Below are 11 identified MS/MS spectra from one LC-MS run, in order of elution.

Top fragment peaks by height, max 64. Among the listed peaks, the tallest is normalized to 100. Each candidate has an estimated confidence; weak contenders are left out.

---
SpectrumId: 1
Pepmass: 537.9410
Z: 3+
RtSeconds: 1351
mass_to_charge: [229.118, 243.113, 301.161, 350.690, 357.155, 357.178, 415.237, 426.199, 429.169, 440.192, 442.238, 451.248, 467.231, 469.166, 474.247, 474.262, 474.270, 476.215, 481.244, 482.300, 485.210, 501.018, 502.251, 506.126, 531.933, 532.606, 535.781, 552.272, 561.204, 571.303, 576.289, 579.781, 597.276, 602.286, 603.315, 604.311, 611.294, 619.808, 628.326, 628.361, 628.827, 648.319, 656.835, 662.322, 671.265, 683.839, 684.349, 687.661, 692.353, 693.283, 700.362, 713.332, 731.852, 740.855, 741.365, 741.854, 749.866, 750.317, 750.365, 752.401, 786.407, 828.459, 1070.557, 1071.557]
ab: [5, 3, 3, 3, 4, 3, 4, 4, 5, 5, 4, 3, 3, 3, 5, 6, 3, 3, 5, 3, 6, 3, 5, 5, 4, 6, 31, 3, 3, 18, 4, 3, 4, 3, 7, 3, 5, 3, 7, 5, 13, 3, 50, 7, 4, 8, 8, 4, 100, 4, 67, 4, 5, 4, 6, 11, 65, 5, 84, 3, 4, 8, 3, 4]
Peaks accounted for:
m/z 474.270: y4
m/z 603.315: y5
m/z 700.362: y6
m/z 350.690: y6 2+
m/z 828.459: y7
m/z 1070.557: y10
m/z 535.781: y10 2+
m/z 571.303: y11 2+
m/z 628.326: y12 2+
m/z 656.835: y13 2+
m/z 692.353: y14 2+
m/z 749.866: y15 2+
m/z 229.118: b2
m/z 357.178: b4
m/z 713.332: b8
m/z 683.839: b14 2+
m/z 619.808: y12-NH3 2+
m/z 648.319: y13-NH3 2+
m/z 740.855: y15-H2O 2+
m/z 741.365: y15-NH3 2+
m/z 531.933: prec-H2O 3+
m/z 357.155: internal-NAGN
m/z 750.365: y15 2+ 13C
m/z 1071.557: y10 13C
Plausible peptides:
  LDAGNAGNAKPEEVAR [very strong]

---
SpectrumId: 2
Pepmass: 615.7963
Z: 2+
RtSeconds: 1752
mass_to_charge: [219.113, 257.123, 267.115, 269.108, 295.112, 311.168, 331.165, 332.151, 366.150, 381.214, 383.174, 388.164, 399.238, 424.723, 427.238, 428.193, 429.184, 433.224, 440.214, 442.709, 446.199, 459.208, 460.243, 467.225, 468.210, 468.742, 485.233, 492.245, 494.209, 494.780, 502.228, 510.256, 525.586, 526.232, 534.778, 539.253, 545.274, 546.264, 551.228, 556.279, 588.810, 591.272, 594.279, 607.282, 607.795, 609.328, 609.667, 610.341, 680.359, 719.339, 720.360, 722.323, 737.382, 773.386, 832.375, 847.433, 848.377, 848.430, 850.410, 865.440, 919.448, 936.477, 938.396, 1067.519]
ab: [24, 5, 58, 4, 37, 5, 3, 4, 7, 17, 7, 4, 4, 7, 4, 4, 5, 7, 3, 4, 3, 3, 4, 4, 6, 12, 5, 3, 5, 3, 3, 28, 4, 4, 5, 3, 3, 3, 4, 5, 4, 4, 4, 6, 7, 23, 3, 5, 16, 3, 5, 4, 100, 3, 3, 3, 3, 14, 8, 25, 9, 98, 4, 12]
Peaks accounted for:
m/z 381.214: y3
m/z 510.256: y4
m/z 609.328: y5
m/z 680.359: y6
m/z 737.382: y7
m/z 865.440: y8
m/z 433.224: y8 2+
m/z 936.477: y9
m/z 468.742: y9 2+
m/z 1067.519: y10
m/z 295.112: b2
m/z 366.150: b3
m/z 494.209: b4
m/z 551.228: b5
m/z 492.245: y4-H2O
m/z 720.360: y7-NH3
m/z 847.433: y8-H2O
m/z 919.448: y9-NH3
m/z 267.115: a2
m/z 607.282: prec-NH3 2+
m/z 257.123: internal-AQG
m/z 388.164: internal-MAQG
Plausible peptides:
  YMAQGAVEYAK [very strong]

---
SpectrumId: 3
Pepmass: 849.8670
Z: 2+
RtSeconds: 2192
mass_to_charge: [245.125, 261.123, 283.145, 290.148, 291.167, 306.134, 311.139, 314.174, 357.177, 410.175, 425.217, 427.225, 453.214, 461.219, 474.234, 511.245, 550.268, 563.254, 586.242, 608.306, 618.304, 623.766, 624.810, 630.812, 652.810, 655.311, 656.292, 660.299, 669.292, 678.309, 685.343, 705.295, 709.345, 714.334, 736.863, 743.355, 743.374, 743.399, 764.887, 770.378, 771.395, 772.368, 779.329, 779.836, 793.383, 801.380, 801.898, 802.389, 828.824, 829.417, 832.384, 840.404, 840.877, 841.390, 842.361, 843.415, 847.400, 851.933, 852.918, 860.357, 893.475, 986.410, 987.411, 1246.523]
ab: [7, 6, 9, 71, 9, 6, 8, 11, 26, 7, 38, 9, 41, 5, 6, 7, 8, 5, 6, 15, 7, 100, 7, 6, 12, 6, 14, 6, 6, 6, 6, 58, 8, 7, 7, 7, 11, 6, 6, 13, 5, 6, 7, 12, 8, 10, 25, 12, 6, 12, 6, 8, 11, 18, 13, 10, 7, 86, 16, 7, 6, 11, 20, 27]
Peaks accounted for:
m/z 291.167: y3
m/z 656.292: y6
m/z 842.361: y8
m/z 986.410: y10
m/z 1246.523: y12
m/z 623.766: y12 2+
m/z 705.295: y13 2+
m/z 290.148: b3
m/z 453.214: b4
m/z 550.268: b5
m/z 425.217: a4
Plausible peptides:
  AAFYPYGSDASYDGSK [strong]

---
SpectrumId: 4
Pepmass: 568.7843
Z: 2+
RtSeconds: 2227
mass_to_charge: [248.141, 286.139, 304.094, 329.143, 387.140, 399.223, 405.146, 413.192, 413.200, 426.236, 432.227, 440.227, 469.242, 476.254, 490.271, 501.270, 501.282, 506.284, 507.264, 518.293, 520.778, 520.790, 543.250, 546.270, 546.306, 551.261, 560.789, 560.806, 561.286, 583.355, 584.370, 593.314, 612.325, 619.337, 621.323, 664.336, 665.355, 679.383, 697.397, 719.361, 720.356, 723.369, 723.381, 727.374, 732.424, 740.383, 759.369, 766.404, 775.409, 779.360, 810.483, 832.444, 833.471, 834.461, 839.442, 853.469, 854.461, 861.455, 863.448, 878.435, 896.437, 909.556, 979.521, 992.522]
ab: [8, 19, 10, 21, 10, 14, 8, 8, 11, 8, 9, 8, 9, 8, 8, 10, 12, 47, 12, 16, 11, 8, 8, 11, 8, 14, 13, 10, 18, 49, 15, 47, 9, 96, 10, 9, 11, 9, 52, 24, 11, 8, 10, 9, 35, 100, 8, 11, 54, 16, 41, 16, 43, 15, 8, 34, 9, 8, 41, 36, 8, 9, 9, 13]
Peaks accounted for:
m/z 518.293: y4
m/z 619.337: y5
m/z 732.424: y6
m/z 833.471: y7
m/z 304.094: b3
m/z 405.146: b4
m/z 501.270: y4-NH3
Plausible peptides:
  GDMTLTEITR [strong]

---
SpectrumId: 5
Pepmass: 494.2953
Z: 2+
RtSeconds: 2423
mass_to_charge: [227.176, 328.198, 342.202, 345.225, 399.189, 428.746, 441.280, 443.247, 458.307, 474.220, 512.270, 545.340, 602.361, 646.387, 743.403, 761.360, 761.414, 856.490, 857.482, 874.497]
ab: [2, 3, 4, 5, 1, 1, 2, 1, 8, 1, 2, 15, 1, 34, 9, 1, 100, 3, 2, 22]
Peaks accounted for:
m/z 345.225: y3
m/z 458.307: y4
m/z 545.340: y5
m/z 646.387: y6
m/z 761.414: y7
m/z 874.497: y8
m/z 227.176: b2
m/z 342.202: b3
m/z 443.247: b4
m/z 328.198: y3-NH3
m/z 441.280: y4-NH3
m/z 743.403: y7-H2O
m/z 856.490: y8-H2O
m/z 428.746: y8-H2O 2+
m/z 512.270: b5-H2O
Plausible peptides:
  LLDTSLGLR [very strong]

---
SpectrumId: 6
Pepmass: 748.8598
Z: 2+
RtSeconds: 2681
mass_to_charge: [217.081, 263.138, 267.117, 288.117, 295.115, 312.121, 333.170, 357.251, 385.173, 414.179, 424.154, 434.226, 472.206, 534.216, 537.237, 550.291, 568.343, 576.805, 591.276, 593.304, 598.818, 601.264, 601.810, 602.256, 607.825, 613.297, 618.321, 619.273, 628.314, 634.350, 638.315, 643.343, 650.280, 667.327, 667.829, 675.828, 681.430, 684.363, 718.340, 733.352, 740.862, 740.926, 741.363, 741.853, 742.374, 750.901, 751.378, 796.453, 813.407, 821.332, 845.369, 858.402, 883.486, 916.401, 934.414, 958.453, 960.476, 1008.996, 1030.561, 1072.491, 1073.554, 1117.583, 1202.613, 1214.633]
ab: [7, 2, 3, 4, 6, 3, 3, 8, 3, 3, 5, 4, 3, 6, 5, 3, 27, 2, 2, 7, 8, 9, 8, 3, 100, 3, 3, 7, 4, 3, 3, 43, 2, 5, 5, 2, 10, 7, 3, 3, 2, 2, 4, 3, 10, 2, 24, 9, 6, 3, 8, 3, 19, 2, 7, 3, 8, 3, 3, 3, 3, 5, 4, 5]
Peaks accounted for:
m/z 434.226: y4
m/z 684.363: y6
m/z 813.407: y7
m/z 960.476: y8
m/z 1073.554: y9
m/z 1202.613: y10
m/z 601.810: y10 2+
m/z 667.327: y11 2+
m/z 295.115: b2
m/z 424.154: b3
m/z 537.237: b4
m/z 593.304: y10-NH3 2+
m/z 267.117: a2
m/z 667.829: y11 2+ 13C
Plausible peptides:
  YMELFEHITGEK [strong]

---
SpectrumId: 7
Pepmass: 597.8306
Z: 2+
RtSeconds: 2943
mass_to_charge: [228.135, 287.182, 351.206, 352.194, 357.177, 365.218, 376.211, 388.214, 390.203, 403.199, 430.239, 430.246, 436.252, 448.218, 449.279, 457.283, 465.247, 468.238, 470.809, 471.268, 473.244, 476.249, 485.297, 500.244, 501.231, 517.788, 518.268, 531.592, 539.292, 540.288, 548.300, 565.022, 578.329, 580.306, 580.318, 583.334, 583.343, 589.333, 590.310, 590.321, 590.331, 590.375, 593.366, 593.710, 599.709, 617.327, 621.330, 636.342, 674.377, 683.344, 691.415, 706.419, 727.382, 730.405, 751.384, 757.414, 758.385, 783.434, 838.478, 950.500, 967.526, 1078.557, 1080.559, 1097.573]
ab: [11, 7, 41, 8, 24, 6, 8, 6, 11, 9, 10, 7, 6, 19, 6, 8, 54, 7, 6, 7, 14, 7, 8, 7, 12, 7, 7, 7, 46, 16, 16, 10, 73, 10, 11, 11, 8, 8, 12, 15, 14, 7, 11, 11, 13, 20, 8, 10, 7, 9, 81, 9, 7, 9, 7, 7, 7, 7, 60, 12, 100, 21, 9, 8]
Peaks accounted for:
m/z 351.206: y3
m/z 465.247: y4
m/z 578.329: y5
m/z 691.415: y6
m/z 838.478: y7
m/z 967.526: y8
m/z 548.300: y9 2+
m/z 228.135: b2
m/z 357.177: b3
m/z 617.327: b5
m/z 730.405: b6
m/z 448.218: y4-NH3
m/z 674.377: y6-NH3
m/z 950.500: y8-NH3
m/z 1078.557: y9-NH3
m/z 539.292: y9-H2O 2+
m/z 589.333: a5
m/z 390.203: internal-EFL
Plausible peptides:
  VQEFLLNFGK [very strong]

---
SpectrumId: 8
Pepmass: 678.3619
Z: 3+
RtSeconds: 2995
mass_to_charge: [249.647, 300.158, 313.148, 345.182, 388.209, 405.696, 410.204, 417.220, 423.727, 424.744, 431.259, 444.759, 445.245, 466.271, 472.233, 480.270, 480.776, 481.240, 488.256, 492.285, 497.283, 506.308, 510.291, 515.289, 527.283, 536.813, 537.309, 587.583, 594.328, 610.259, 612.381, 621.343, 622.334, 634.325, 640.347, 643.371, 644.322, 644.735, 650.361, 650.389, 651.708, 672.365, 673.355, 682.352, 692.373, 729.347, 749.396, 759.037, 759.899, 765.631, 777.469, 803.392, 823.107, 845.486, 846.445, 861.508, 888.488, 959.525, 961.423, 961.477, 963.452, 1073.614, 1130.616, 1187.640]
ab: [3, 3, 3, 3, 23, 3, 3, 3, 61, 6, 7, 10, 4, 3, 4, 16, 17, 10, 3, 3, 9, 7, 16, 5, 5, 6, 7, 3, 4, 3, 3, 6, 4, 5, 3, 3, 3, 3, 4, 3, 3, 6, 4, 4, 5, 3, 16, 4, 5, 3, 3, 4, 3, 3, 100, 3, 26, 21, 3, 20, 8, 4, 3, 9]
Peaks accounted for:
m/z 506.308: y4
m/z 621.343: y5
m/z 692.373: y6
m/z 749.396: y7
m/z 846.445: y8
m/z 423.727: y8 2+
m/z 961.477: y9
m/z 481.240: y9 2+
m/z 759.899: y14 2+
m/z 515.289: b5
m/z 388.209: b7 2+
m/z 888.488: b8
m/z 444.759: b8 2+
m/z 959.525: b9
m/z 480.270: b9 2+
m/z 536.813: b10 2+
m/z 1187.640: b11
m/z 594.328: b11 2+
m/z 472.233: y9-H2O 2+
m/z 497.283: b5-H2O
m/z 672.365: prec-H2O 3+
m/z 300.158: internal-ALD
m/z 445.245: internal-YPLA
m/z 510.291: internal-PLALD
m/z 480.776: b9 2+ 13C
m/z 537.309: b10 2+ 13C
Plausible peptides:
  RTGVTYPLALDPGADIFAR [very strong]

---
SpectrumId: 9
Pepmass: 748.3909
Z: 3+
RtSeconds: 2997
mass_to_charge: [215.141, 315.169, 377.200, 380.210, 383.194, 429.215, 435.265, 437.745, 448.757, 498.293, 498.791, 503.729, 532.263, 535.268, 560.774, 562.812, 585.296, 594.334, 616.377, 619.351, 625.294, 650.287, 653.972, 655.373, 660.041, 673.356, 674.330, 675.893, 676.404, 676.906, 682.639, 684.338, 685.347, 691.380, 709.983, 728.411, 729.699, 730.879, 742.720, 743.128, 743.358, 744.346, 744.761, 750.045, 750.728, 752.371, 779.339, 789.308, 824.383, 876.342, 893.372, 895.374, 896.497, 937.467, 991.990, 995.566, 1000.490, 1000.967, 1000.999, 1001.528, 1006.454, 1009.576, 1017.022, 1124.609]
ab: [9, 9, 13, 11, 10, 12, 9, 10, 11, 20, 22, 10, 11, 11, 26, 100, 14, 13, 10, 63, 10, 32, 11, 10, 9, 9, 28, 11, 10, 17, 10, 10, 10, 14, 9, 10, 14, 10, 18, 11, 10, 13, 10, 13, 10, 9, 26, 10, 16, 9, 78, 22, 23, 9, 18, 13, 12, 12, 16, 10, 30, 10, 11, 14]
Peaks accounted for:
m/z 377.200: y3
m/z 535.268: y5
m/z 650.287: y6
m/z 779.339: y7
m/z 893.372: y8
m/z 1006.454: y9
m/z 503.729: y9 2+
m/z 674.330: y12 2+
m/z 730.879: y13 2+
m/z 896.497: b10
m/z 448.757: b10 2+
m/z 995.566: b11
m/z 498.293: b11 2+
m/z 1124.609: b12
m/z 562.812: b12 2+
m/z 619.351: b13 2+
m/z 675.893: b14 2+
m/z 876.342: y8-NH3
m/z 742.720: prec-NH3 3+
m/z 498.791: b11 2+ 13C
Plausible peptides:
  MAGLKPGGALVEILNEDGTMAR [strong]

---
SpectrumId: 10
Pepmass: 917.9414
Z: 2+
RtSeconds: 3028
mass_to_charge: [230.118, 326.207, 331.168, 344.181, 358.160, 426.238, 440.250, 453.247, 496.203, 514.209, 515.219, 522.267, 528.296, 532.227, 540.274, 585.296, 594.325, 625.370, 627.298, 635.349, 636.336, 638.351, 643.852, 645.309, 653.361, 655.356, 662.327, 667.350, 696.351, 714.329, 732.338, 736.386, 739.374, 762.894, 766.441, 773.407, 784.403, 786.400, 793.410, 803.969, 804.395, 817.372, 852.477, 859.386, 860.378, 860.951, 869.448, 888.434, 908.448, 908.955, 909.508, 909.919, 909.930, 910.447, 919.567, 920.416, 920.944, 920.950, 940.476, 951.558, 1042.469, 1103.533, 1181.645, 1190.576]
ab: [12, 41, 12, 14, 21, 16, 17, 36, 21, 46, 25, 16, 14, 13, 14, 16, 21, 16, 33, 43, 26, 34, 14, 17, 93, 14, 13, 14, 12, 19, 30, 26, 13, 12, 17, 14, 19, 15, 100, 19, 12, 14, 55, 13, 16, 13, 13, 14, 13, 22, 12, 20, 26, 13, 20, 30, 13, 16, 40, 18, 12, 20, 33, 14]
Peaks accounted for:
m/z 736.386: y6
m/z 793.410: y7
m/z 940.476: y8
m/z 1103.533: y9
m/z 1190.576: y10
m/z 739.374: y13 2+
m/z 358.160: b3
m/z 532.227: b5
m/z 645.309: b6
m/z 732.338: b7
m/z 1042.469: b9
m/z 514.209: b5-H2O
m/z 627.298: b6-H2O
m/z 714.329: b7-H2O
Plausible peptides:
  DIESSLSYFGPDYTIK [strong]

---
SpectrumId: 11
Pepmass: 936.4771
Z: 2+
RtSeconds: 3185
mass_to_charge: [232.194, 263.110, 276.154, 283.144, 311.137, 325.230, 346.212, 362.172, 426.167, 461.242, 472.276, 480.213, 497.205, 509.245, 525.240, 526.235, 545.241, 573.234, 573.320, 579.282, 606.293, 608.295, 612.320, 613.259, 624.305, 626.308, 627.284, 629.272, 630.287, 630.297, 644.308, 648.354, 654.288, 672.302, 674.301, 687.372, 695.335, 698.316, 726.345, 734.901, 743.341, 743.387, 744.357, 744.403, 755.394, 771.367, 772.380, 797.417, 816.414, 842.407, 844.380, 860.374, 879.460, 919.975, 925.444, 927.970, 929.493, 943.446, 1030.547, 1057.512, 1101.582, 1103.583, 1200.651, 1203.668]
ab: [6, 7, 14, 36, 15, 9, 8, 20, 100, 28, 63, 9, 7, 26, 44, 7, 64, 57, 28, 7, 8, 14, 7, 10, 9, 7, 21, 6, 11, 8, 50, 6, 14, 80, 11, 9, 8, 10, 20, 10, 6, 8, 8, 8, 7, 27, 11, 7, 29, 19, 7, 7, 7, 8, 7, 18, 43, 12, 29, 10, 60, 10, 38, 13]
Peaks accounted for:
m/z 276.154: y2
m/z 472.276: y4
m/z 573.320: y5
m/z 687.372: y6
m/z 816.414: y7
m/z 929.493: y8
m/z 1030.547: y9
m/z 1101.582: y10
m/z 1200.651: y11
m/z 311.137: b2
m/z 426.167: b3
m/z 573.234: b4
m/z 672.302: b5
m/z 771.367: b6
m/z 842.407: b7
m/z 943.446: b8
m/z 654.288: b5-H2O
m/z 925.444: b8-H2O
m/z 283.144: a2
m/z 545.241: a4
m/z 644.308: a5
m/z 927.970: prec-NH3 2+
m/z 346.212: internal-FVV
m/z 362.172: internal-DFV
m/z 461.242: internal-DFVV
Plausible peptides:
  FYDFVVATLENTPVKE [very strong]

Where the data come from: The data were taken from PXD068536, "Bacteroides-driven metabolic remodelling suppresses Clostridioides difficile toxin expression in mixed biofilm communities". Source species: Phocaeicola dorei CL02T00C15. The study asks how Bacteroides species change Clostridioides difficile toxin expression in mixed biofilms. Proteomics compares Phocaeicola (Bacteroides) dorei biofilms grown alone with biofilms co-cultured with C. difficile, three biological replicates each. Conditions of this sample: strain: CL02T00C15; medium: SAB+ broth. Cleaved with trypsin. Acquisition instrument: timsTOF Pro.